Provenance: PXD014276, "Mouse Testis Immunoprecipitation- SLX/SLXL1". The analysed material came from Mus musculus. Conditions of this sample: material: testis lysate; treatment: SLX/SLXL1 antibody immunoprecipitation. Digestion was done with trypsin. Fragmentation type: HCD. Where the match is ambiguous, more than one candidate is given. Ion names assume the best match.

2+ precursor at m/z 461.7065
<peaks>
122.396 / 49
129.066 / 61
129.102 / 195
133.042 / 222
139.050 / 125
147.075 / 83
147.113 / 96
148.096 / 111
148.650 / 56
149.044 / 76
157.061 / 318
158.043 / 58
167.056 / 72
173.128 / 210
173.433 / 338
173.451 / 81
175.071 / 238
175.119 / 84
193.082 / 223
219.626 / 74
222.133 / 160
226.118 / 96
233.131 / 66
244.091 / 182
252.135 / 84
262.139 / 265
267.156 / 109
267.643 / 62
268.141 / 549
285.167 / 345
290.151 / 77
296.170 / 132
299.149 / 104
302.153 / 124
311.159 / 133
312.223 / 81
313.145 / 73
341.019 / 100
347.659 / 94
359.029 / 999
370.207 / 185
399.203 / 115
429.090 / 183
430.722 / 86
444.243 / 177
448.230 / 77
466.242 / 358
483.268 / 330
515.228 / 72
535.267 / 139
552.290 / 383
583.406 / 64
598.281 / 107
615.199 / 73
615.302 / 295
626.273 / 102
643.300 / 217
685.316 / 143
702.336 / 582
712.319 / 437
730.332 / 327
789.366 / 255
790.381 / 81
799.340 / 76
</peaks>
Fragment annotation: 193.08: y2, 285.17: b2, 483.27: b4, 643.30: b5, 730.33: b6, 175.07: y2-18, 267.16: b2-18, 268.14: b2-17, 466.24: b4-17, 233.13: b4-18^2+, 626.27: b5-17, 313.15: b5-18^2+, 712.32: b6-18, 615.30: a5, 702.34: a6, 133.04: Imm-C(cam)
Rank 1: QRPTC(cam)SSS
Estimated probability: 95%
PTMs: carbamidomethylation on C5; Molecular formula: C34H59N13O15S; Calculated mass: 921.3974 Da; Mass error: +1.1 ppm; Backbone bonds with an ion: 4 of 7; Organism: Mus musculus; Neutral mass: 921.398 Da; Residues whose order the peaks leave open: Q1-R2, P3-T4